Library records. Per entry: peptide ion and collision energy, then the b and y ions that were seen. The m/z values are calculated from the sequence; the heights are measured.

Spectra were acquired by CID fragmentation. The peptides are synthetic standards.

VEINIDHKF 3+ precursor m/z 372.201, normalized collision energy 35
166.086,11.9% "y1"
216.124,5.0% "y3²⁺"
229.118,23.0% "b2"
273.637,2.9% "y4²⁺"
294.181,26.6% "y2"
330.179,1.5% "y5²⁺"
342.202,1.1% "b3"
387.201,3.0% "y6²⁺"
411.211,1.5% "b7²⁺"
431.240,4.0% "y3"
443.743,100.0% "y7²⁺"
456.245,5.5% "b4"
475.259,9.0% "b8²⁺"
508.264,42.9% "y8²⁺"
546.267,6.7% "y4"
569.329,1.1% "b5"
659.351,2.0% "y5"
684.356,0.7% "b6"
773.394,0.5% "y6"

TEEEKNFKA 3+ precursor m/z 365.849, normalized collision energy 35
183.113,0.2% "y3²⁺"
218.150,1.4% "y2"
231.098,24.4% "b2"
240.134,3.1% "y4²⁺"
304.182,4.0% "y5²⁺"
309.142,2.2% "b5²⁺"
360.140,100.0% "b3"
366.164,0.8% "b6²⁺"
433.224,46.8% "y7²⁺"
479.261,7.4% "y4"
489.183,20.7% "b4"
497.746,44.1% "y8²⁺"
503.746,5.7% "b8²⁺"
607.356,0.6% "y5"
617.278,0.7% "b5"
731.321,0.3% "b6"
736.399,0.2% "y6"
865.441,0.2% "y7"
878.389,0.2% "b7"

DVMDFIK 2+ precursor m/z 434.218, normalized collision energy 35
147.113,1.7% "y1"
215.103,29.5% "b2"
260.197,0.6% "y2"
327.170,0.4% "y5²⁺"
346.143,2.1% "b3"
376.704,0.8% "y6²⁺"
407.265,0.9% "y3"
461.170,0.6% "b4"
522.292,8.2% "y4"
608.238,0.6% "b5"
653.333,100.0% "y5"
721.323,3.0% "b6"
752.401,0.1% "y6"

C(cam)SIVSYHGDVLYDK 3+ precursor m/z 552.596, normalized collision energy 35
213.105,0.6% "y3²⁺"
262.140,0.4% "y2"
269.647,0.4% "y4²⁺"
319.181,0.2% "y5²⁺"
405.206,0.1% "y7²⁺"
425.203,2.8% "y3"
460.222,0.1% "b4"
473.735,6.8% "y8²⁺"
538.287,3.6% "y4"
547.254,0.1% "b5"
555.267,0.2% "y9²⁺"
598.783,100.0% "y10²⁺"
616.292,0.2% "b11²⁺"
637.356,0.8% "y5"
648.317,89.0% "y11²⁺"
697.824,0.7% "b12²⁺"
704.859,37.6% "y12²⁺"
710.318,0.1% "b6"
748.375,5.5% "y13²⁺"
755.338,0.3% "b13²⁺"
809.404,1.2% "y7"
847.377,0.1% "b7"
904.398,0.1% "b8"
946.463,0.2% "y8"
1019.425,0.1% "b9"
1109.526,0.1% "y9"
1118.494,0.1% "b10"
1196.558,0.1% "y10"
1231.578,0.1% "b11"
1295.627,0.1% "y11"

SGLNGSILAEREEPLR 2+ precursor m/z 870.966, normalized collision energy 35
258.145,1.4% "b3"
288.203,1.4% "y2"
372.188,3.8% "b4"
385.256,85.0% "y3"
429.209,2.5% "b5"
500.265,2.8% "y8²⁺"
514.298,42.1% "y4"
516.241,3.5% "b6"
556.807,4.4% "y9²⁺"
613.349,7.4% "y10²⁺"
614.320,3.9% "b12²⁺"
629.325,3.9% "b7"
643.341,28.6% "y5"
656.865,3.6% "y11²⁺"
685.375,17.6% "y12²⁺"
727.368,3.4% "b14²⁺"
742.397,13.6% "y13²⁺"
742.409,13.6% "b8"
799.442,41.3% "y6"
813.446,8.6% "b9"
827.450,11.1% "y15²⁺"
928.485,4.2% "y7"
942.489,5.0% "b10"
999.522,6.0% "y8"
1098.590,13.1% "b11"
1112.606,2.6% "y9"
1225.690,1.4% "y10"
1227.633,48.7% "b12"
1312.722,2.2% "y11"
1356.675,100.0% "b13"
1369.743,1.7% "y12"
1453.728,1.5% "b14"
1483.786,1.1% "y13"
1566.812,22.7% "b15"
1596.870,0.9% "y14"
1653.892,0.1% "y15"

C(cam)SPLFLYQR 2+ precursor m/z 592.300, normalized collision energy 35
175.119,3.1% "y1"
248.070,20.7% "b2"
290.166,0.3% "y4²⁺"
303.178,6.4% "y2"
345.123,2.3% "b3"
420.242,0.3% "y6²⁺"
458.207,10.7% "b4"
466.241,25.7% "y3"
468.769,76.6% "y7²⁺"
512.285,3.4% "y8²⁺"
579.325,29.7% "y4"
605.275,10.2% "b5"
718.359,11.1% "b6"
726.393,28.1% "y5"
839.477,4.8% "y6"
881.423,4.3% "b7"
936.530,100.0% "y7"
1009.481,5.4% "b8"
1023.562,1.4% "y8"

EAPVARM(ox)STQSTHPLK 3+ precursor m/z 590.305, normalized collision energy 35
201.087,5.1% "b2"
260.197,0.2% "y2"
298.140,1.4% "b3"
298.182,1.4% "y5²⁺"
341.698,2.0% "y6²⁺"
357.250,24.0% "y3"
386.195,1.9% "b7²⁺"
397.208,5.9% "b4"
405.727,3.3% "y7²⁺"
429.711,1.1% "b8²⁺"
456.251,5.1% "y8²⁺"
468.245,2.7% "b5"
480.234,6.1% "b9²⁺"
494.309,5.6% "y4"
499.767,0.7% "y9²⁺"
544.264,5.3% "b10²⁺"
573.285,14.3% "y10²⁺"
595.356,4.4% "y5"
638.304,3.8% "b12²⁺"
651.335,18.3% "y11²⁺"
682.388,22.9% "y6"
686.854,41.3% "y12²⁺"
706.833,12.2% "b13²⁺"
736.388,12.2% "y13²⁺"
755.359,1.6% "b14²⁺"
771.382,51.2% "b7"
784.914,100.0% "y14²⁺"
810.447,20.9% "y7"
811.901,16.4% "b15²⁺"
820.433,1.0% "y15²⁺"
858.414,0.7% "b8"
911.495,3.9% "y8"
959.461,1.0% "b9"
998.527,1.6% "y9"
1145.562,0.4% "y10"
1275.600,0.2% "b12"

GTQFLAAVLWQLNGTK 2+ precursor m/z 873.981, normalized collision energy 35
305.182,8.3% "y3"
419.225,17.0% "y4"
434.203,6.8% "b4"
529.803,3.8% "y9²⁺"
532.309,19.2% "y5"
547.287,10.4% "b5"
600.840,7.6% "y11²⁺"
618.325,14.9% "b6"
660.367,32.3% "y6"
689.362,12.6% "b7"
730.917,6.3% "y13²⁺"
788.430,44.4% "b8"
845.470,8.5% "y15²⁺"
846.447,100.0% "y7"
901.514,62.0% "b9"
959.531,61.5% "y8"
1058.599,23.2% "y9"
1087.594,29.8% "b10"
1129.636,24.7% "y10"
1200.674,14.6% "y11"
1215.652,15.2% "b11"
1313.758,3.7% "y12"
1328.736,37.6% "b12"
1442.779,21.4% "b13"
1460.826,3.1% "y13"
1499.801,1.7% "b14"